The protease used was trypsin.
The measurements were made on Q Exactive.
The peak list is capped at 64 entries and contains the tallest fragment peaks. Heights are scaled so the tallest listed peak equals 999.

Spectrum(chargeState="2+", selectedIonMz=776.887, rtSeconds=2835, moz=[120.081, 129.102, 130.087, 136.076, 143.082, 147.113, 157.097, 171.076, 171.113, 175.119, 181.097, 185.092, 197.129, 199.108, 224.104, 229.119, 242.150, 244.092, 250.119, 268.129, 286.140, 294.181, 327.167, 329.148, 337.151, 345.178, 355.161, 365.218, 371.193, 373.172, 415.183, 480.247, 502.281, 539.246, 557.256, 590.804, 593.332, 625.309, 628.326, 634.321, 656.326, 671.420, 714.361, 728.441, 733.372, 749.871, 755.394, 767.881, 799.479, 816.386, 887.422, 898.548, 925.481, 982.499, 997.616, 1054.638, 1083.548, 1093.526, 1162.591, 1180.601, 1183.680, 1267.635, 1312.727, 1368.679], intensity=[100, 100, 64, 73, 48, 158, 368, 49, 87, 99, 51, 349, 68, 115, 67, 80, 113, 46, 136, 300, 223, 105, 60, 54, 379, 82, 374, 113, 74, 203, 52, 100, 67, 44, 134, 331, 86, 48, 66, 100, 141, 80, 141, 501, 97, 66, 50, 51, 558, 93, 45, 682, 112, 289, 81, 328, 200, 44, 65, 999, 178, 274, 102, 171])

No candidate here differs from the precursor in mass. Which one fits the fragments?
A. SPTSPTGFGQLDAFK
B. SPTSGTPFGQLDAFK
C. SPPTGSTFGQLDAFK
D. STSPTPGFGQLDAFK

Answer: A
Tally of matched b and y ions: 17 for A, 15 for B, 9 for C and 11 for D.

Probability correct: 0.99
Fragment assignments: 120.081 = F immonium, 129.102 = y1-18, 130.087 = y1-17, 147.113 = y1, 157.097 = a2, 171.113 = internal PT-28, 181.097 = internal PT-18, 185.092 = b2, 199.108 = internal PT, 229.119 = internal LD, 268.129 = b3-18, 286.140 = b3, 294.181 = y2, 345.178 = a4, 355.161 = b4-18, 365.218 = y3, 373.172 = b4, 480.247 = y4, 590.804 = y11(2+), 593.332 = y5, 625.309 = y12-18(2+), 634.321 = y12(2+), 733.372 = y14(2+), 767.881 = p-18(2+), 925.481 = y8, 982.499 = y9, 1083.548 = y10, 1162.591 = y11-18, 1180.601 = y11, 1267.635 = y12, 1368.679 = y13
Apparently also in the isolation window: AAVEEGVVAGGGVALVR [z=2] - 143.082 = b2, 175.119 = y1, 242.150 = b3, 371.193 = b4, 557.256 = b6, 656.326 = b7, 671.420 = y7, 728.441 = y8, 755.394 = b8, 799.479 = y9, 898.548 = y10, 997.616 = y11, 1054.638 = y12, 1183.680 = y13, 1312.727 = y14